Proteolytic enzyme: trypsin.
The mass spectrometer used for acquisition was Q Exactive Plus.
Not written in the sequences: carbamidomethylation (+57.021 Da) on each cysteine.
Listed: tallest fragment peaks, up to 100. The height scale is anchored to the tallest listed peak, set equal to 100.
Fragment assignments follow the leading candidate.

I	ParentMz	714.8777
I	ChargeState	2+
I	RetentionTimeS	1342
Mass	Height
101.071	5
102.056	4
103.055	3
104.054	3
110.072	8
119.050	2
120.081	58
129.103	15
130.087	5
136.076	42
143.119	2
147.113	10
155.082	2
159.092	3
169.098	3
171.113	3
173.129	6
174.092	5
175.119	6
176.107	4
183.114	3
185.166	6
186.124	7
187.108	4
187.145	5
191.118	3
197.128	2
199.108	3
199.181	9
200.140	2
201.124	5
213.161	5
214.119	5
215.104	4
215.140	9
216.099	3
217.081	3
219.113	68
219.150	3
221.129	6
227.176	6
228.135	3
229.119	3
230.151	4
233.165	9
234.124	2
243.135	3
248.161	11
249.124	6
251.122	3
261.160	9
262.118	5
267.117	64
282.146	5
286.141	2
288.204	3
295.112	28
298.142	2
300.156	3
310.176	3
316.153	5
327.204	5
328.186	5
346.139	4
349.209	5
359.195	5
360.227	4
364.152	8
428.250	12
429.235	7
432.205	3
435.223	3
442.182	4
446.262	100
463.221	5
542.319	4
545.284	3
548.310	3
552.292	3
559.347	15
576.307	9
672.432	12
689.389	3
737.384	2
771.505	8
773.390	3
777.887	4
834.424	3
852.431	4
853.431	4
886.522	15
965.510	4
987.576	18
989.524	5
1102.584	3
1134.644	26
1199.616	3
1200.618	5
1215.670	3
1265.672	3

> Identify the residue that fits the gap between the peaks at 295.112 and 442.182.
Delta = 147.070; match: phenylalanine (F) (residue mass 147.068).

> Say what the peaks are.
147.113 -> y1 +K; 248.161 -> y2 +T; 349.209 -> y3 +T; 446.262 -> y4 +P; 559.347 -> y5 +I; 672.432 -> y6 +L; 771.505 -> y7 +V; 886.522 -> y8 +D; 987.576 -> y9 +T; 1134.644 -> y10 +F; 295.112 -> b2 +YM; 442.182 -> b3 +F; 129.103 -> y1-H2O; 130.087 -> y1-NH3; 230.151 -> y2-H2O; 428.250 -> y4-H2O; 429.235 -> y4-NH3; 542.319 -> y5-NH3; 267.117 -> a2; 171.113 -> internal-PT-CO; 185.166 -> internal-VL-CO; 187.108 -> internal-DV-CO; 199.108 -> internal-PT; 199.181 -> internal-LI-CO; 213.161 -> internal-VL; 215.104 -> internal-DV; 217.081 -> internal-TD; 221.129 -> internal-FT-CO; 227.176 -> internal-LI; 249.124 -> internal-FT; 282.146 -> internal-PTT-H2O; 298.142 -> internal-TDV-H2O; 300.156 -> internal-PTT; 316.153 -> internal-TDV; 328.186 -> internal-DVL; 346.139 -> internal-FTD-H2O; 364.152 -> internal-FTD; 463.221 -> internal-FTDV; 104.054 -> M immonium; 120.081 -> F immonium; 136.076 -> Y immonium

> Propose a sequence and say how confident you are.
{"YMFTDVLIPTTK": "99%"}